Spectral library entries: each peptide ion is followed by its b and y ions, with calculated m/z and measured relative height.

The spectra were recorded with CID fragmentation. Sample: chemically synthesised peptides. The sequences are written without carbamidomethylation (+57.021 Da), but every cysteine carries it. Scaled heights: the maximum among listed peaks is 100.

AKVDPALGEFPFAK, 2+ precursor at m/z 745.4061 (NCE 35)
	picco 299.208: 4 b3
	picco 365.218: 1 y3
	picco 414.235: 34 b4
	picco 441.240: 1 b9++
	picco 454.747: 1 y8++
	picco 462.271: 11 y4
	picco 490.266: 2 y9++
	picco 511.287: 2 b5
	picco 514.774: 2 b10++
	picco 538.792: 3 y10++
	picco 563.301: 2 b11++
	picco 582.325: 4 b6
	picco 596.306: 3 y11++
	picco 609.340: 12 y5
	picco 636.835: 2 b12++
	picco 645.840: 4 y12++
	picco 672.353: 5 b13++
	picco 695.409: 15 b7
	picco 709.888: 10 y13++
	picco 738.382: 2 y6
	picco 795.404: 22 y7
	picco 881.473: 10 b9
	picco 908.488: 9 y8
	picco 979.525: 4 y9
	picco 1028.541: 11 b10
	picco 1076.578: 100 y10
	picco 1125.594: 1 b11
	picco 1191.604: 27 y11
	picco 1272.662: 4 b12
	picco 1290.673: 26 y12
	picco 1343.699: 6 b13

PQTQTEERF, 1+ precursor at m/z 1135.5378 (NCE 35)
	picco 322.187: 8 y2
	picco 327.166: 3 b3
	picco 451.230: 46 y3
	picco 455.225: 13 b4
	picco 556.273: 4 b5
	picco 580.273: 2 y4
	picco 681.320: 11 y5
	picco 685.315: 13 b6
	picco 809.379: 10 y6
	picco 814.358: 10 b7
	picco 910.427: 29 y7
	picco 970.459: 100 b8
	picco 1038.485: 9 y8

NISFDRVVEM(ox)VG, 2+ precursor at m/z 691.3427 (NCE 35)
	picco 228.134: 2 b2
	picco 322.143: 3 y3
	picco 416.719: 2 b7++
	picco 451.186: 8 y4
	picco 530.775: 2 b9++
	picco 550.254: 4 y5
	picco 577.262: 9 b5
	picco 577.779: 4 y10++
	picco 604.292: 100 b10++
	picco 634.321: 6 y11++
	picco 649.323: 3 y6
	picco 653.827: 89 b11++
	picco 733.363: 2 b6
	picco 805.424: 1 y7
	picco 832.431: 6 b7
	picco 920.451: 3 y8
	picco 931.500: 28 b8
	picco 1060.542: 12 b9
	picco 1067.519: 2 y9
	picco 1154.551: 8 y10
	picco 1207.578: 6 b10

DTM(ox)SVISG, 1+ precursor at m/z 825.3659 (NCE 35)
	picco 364.117: 3 b3
	picco 451.149: 3 b4
	picco 550.218: 49 b5
	picco 609.291: 4 y6
	picco 663.302: 100 b6
	picco 750.334: 74 b7

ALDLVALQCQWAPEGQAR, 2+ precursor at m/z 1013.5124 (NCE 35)
	picco 300.155: 2 b3
	picco 431.236: 6 y4
	picco 512.308: 2 b5
	picco 583.345: 5 b6
	picco 657.331: 100 y6
	picco 696.429: 6 b7
	picco 728.369: 35 y7
	picco 807.396: 1 y14++
	picco 824.488: 4 b8
	picco 863.938: 5 y15++
	picco 914.448: 12 y8
	picco 984.518: 4 b9
	picco 1042.506: 6 y9
	picco 1112.577: 5 b10
	picco 1202.537: 13 y10
	picco 1298.656: 23 b11
	picco 1330.596: 10 y11
	picco 1369.693: 53 b12
	picco 1443.680: 5 y12
	picco 1514.717: 7 y13
	picco 1595.789: 2 b14
	picco 1780.869: 2 b16
	picco 1851.906: 2 b17

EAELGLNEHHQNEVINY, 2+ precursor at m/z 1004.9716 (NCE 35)
	picco 330.130: 4 b3
	picco 409.208: 2 y3
	picco 443.214: 3 b4
	picco 500.235: 6 b5
	picco 613.319: 2 b6
	picco 629.794: 1 b11++
	picco 637.319: 1 y5
	picco 686.816: 8 b12++
	picco 727.362: 3 b7
	picco 751.362: 59 y6
	picco 783.868: 4 y13++
	picco 800.871: 100 b14++
	picco 840.410: 5 y14++
	picco 856.405: 3 b8
	picco 857.413: 61 b15++
	picco 879.421: 1 y7
	picco 904.932: 3 y15++
	picco 914.435: 73 b16++
	picco 940.450: 3 y16++
	picco 993.464: 2 b9
	picco 1016.480: 1 y8
	picco 1130.522: 5 b10
	picco 1153.538: 3 y9
	picco 1258.581: 5 b11
	picco 1282.581: 2 y10
	picco 1372.624: 3 b12
	picco 1396.624: 4 y11
	picco 1501.667: 4 b13
	picco 1566.729: 3 y13
	picco 1600.735: 6 b14
	picco 1713.819: 1 b15

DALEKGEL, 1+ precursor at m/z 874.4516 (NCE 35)
	picco 300.155: 3 b3
	picco 429.198: 28 b4
	picco 446.261: 25 y4
	picco 557.293: 19 b5
	picco 575.304: 13 y5
	picco 614.314: 22 b6
	picco 688.388: 12 y6
	picco 743.357: 100 b7
	picco 759.425: 47 y7